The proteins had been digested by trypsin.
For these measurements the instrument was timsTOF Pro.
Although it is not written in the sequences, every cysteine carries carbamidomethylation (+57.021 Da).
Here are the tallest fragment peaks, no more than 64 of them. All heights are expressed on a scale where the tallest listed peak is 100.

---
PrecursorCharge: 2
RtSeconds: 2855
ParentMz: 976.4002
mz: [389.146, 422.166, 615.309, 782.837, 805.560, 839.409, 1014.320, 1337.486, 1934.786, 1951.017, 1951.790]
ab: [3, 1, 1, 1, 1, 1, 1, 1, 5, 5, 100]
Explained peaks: b_3 = 389.146, y_3 = 422.166, b_5 = 615.309, b_7 = 839.409, y_8 = 1014.320, y_11 = 1337.486, parent = 1951.790
Best candidate: ECVLLSHVCDGEMDCK
Probability: 0.90
Modified residues: only the fixed ones
Formula: C77H126N22O29S4
Theoretical neutral mass: 1950.7944 Da
Intensity explained: 90%
From protein: Low-density lipoprotein receptor-related protein 2-like (LOC113109438, A0A6P6Q6J1)
Order not fixed by the main ion series: E1-V3, S6-H7, C9-M13, D14-K16